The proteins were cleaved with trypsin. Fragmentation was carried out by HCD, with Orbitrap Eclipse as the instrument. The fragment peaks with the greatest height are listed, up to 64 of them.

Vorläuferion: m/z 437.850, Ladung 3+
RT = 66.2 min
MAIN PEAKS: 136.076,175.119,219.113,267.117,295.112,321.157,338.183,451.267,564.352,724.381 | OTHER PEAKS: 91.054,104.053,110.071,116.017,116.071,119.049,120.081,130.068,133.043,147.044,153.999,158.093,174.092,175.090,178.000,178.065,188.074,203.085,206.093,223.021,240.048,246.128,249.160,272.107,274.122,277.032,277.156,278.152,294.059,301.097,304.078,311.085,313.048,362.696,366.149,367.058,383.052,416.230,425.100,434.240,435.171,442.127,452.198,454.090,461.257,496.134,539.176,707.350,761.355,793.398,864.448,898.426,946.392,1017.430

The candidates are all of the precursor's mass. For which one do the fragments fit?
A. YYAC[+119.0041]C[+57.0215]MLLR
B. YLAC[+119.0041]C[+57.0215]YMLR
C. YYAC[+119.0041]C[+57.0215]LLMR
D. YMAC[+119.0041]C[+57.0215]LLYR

D, YMAC[+119.0041]C[+57.0215]LLYR. A count of matched b and y ions gives 1 for A, 2 for B, 1 for C and 10 for D.

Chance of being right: 90%
Annotated peaks: 104.053 is Imm-M | 133.043 is Imm-C(cam) | 136.076 is Imm-Y | 158.093 is y1-NH3 | 175.090 is int. MA-CO | 175.119 is y1 | 203.085 is int. MA | 246.128 is int. C[+57.0215]L-CO | 249.160 is int. LY-CO | 267.117 is a2 | 274.122 is int. C[+57.0215]L | 277.156 is int. LY | 294.059 is int. AC[+119.0041] | 295.112 is b2 | 321.157 is y2-NH3 | 338.183 is y2 | 362.696 is y5^2+ | 366.149 is b3 | 383.052 is int. C[+119.0041]C[+57.0215] | 425.100 is int. MAC[+119.0041] | 434.240 is y3-NH3 | 451.267 is y3 | 454.090 is int. AC[+119.0041]C[+57.0215] | 496.134 is int. C[+119.0041]C[+57.0215]L | 564.352 is y4 | 707.350 is y5-NH3 | 724.381 is y5 | 946.392 is y6 | 1017.430 is y7